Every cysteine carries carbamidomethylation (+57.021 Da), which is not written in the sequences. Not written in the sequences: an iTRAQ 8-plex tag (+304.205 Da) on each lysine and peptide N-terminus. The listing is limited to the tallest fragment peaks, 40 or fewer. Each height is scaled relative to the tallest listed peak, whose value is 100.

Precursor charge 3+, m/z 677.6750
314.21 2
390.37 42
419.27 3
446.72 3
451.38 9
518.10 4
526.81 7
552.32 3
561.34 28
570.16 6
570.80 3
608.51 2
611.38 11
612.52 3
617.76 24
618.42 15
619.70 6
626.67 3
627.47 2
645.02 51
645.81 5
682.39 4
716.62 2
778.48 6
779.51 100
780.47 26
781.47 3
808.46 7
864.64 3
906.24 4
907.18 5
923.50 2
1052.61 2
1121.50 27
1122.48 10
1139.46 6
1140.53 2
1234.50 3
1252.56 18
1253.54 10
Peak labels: 451.38 is y1 +K, 611.38 is y2 +C, 682.39 is y3 +A, 779.51 is y4 +P, 390.37 is y4++, 446.72 is y5++ +L, 808.46 is b5, 923.50 is b6 +D, 1052.61 is b7 +E, 526.81 is b7++, 1139.46 is b8 +S, 1252.56 is b9 +L, 1121.50 is b8-H2O, 561.34 is b8-H2O++, 1234.50 is b9-H2O, 617.76 is b9-H2O++, 1122.48 is b8-H2O M+1, 1140.53 is b8 M+1, 1253.54 is b9 M+1
Sequence: SSEAEDESLPACK
Posterior probability: 99%
Elemental formula: C70[13C]14H139N21[15N]2O32S | Monoisotopic mass: 2030.0088 Da | Mass error: -2.7 ppm | Share of listed intensity explained: 67% | Cleavages seen: 8 of 12 | Order not shown by the fragments: S1-E5

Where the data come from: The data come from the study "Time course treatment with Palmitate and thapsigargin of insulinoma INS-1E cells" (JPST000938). Organism: Rattus rattus. Sample details: material: INS-1E insulinoma cells; strain: INS-1E. Proteins were subjected to digestion with trypsin. The measurements used LTQ Orbitrap Velos as the mass spectrometer and CID for fragmentation. Fragment m/z values are accurate only to about 0.5.